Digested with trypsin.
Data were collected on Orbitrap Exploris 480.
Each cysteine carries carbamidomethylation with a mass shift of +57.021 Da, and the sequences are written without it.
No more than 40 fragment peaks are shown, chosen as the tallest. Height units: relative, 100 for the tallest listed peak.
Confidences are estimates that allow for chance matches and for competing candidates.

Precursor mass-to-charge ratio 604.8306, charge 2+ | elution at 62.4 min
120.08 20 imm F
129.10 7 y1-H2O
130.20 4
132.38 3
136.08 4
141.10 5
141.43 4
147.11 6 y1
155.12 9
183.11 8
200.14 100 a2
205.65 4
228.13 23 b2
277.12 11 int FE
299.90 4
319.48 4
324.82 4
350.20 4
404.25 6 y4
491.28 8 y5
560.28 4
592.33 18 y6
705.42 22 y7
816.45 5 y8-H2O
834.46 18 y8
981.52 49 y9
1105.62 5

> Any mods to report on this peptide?
None to report.

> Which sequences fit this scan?
1) NIFEITSSGLK - almost certain

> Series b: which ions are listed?
b2.

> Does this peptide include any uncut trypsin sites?
No.

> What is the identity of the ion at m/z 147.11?
Ion y1 is the peak at m/z 147.11: the last residue (K), charge 1+.